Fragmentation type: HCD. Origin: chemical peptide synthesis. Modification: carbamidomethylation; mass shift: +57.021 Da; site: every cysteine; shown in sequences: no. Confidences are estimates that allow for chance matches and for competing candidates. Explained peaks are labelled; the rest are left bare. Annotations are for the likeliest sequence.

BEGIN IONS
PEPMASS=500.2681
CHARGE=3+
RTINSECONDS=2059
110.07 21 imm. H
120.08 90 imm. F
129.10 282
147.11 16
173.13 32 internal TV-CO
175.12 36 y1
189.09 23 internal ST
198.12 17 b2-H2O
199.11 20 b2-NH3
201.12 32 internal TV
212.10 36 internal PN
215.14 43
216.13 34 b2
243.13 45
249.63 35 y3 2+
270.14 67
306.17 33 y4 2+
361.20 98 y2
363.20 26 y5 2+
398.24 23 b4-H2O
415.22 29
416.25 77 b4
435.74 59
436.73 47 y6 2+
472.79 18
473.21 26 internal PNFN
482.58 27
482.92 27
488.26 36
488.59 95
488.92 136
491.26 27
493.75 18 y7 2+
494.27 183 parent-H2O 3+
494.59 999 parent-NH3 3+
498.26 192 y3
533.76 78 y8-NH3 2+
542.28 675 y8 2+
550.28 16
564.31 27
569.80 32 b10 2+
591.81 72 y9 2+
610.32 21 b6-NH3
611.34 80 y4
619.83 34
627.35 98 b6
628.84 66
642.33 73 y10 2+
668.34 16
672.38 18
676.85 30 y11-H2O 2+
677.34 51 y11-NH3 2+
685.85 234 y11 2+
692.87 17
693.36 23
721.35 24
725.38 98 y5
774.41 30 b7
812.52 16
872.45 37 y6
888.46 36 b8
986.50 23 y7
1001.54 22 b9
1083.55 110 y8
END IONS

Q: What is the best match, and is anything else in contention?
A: KSTVPNFNLHWR (0.99)

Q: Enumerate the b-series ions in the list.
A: b2, b4, b6, b7, b8, b9 and b10.

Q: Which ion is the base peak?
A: The m/z 494.59 peak is parent-NH3 3+, meaning the whole peptide after loss of ammonia.